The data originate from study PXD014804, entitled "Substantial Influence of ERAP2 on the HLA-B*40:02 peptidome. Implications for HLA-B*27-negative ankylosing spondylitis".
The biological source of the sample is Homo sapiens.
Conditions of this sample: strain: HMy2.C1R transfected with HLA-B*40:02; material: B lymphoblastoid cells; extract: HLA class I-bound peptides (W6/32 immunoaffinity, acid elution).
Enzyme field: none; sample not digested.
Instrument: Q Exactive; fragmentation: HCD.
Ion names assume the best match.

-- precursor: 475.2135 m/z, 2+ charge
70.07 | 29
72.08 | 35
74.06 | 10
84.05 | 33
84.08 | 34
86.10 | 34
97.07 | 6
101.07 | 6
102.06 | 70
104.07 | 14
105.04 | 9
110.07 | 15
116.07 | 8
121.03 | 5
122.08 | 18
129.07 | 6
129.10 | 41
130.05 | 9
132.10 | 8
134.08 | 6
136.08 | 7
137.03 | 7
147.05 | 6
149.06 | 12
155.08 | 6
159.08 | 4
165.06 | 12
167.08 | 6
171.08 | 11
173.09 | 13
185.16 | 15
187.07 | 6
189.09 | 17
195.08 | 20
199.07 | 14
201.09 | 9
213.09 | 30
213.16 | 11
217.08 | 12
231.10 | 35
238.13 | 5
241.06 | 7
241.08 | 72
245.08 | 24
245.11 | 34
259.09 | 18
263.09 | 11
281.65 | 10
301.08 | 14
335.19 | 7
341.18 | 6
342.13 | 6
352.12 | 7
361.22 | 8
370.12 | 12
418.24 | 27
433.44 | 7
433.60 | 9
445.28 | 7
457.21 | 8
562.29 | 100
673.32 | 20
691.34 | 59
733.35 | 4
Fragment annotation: [(361.22, "y3 +RSV"), (418.24, "y4 +G"), (238.13, "y5 2+ +G"), (562.29, "y6 +S"), (281.65, "y6 2+"), (691.34, "y7 +E"), (259.09, "b2 +EE"), (673.32, "y7-H2O"), (241.08, "b2-H2O"), (370.12, "b3-H2O"), (102.06, "a1"), (231.10, "a2"), (189.09, "internal-ES-CO"), (199.07, "internal-ES-H2O"), (217.08, "internal-ES"), (72.08, "immonium V"), (84.05, "immonium E-H2O")]
Peptide: EEESGGRSV (confident)
Mods: none; Chemical formula: C36H60N12O18; Calculated mass: 948.4149 Da; Precursor mass error: -2.5 ppm; Matched intensity: 48%; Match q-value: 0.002; Source protein: Nucleoprotein TPR (TPR, P12270); Precursor neutral mass: 948.412 Da; Order taken from the database: R7-V9